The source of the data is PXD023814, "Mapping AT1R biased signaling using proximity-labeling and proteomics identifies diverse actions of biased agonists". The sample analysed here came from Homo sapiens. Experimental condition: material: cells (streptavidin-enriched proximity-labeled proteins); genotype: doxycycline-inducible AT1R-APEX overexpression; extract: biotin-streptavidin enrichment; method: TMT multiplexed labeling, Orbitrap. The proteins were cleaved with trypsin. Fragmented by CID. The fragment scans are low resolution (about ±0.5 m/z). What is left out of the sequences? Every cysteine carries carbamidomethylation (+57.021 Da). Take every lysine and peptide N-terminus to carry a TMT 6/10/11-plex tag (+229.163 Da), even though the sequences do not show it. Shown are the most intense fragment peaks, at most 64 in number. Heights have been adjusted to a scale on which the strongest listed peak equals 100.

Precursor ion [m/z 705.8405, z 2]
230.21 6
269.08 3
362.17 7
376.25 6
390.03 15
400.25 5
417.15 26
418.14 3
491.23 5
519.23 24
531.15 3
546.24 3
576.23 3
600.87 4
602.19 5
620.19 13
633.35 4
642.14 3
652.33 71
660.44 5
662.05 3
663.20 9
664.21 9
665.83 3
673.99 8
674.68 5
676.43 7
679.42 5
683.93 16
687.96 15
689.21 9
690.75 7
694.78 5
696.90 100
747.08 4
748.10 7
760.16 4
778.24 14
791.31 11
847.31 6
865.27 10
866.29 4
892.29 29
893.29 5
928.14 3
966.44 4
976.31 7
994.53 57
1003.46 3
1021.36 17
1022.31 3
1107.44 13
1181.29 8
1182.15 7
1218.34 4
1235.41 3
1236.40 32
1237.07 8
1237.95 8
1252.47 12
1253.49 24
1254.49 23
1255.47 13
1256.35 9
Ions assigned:
417.15 → y3+ +LER
546.24 → y4+ +E
633.35 → y5+ +S
791.31 → y7+ +SA
892.29 → y8+ +T
1021.36 → y9+ +E
390.03 → b1+ +C
519.23 → b2+ +E
620.19 → b3+ +T
778.24 → b5+ +SA
865.27 → b6+ +S
994.53 → b7+ +E
1107.44 → b8+ +L
1236.40 → b9+ +E
1003.46 → y9-H2O+
602.19 → b3-H2O+
760.16 → b5-H2O+
847.31 → b6-H2O+
976.31 → b7-H2O+
362.17 → a1+
491.23 → a2+
696.90 → precursor-H2O++
418.14 → y3+ M+1
866.29 → b6+ M+1
893.29 → y8+ M+1
1022.31 → y9+ M+1
Top hit: CETSASELER (secure)
Monoisotopic mass: 1409.6659 Da | Precursor error: +0.4 ppm | Cleavages seen: 8 of 9 | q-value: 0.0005 | Residues the ladder does not order: S4-A5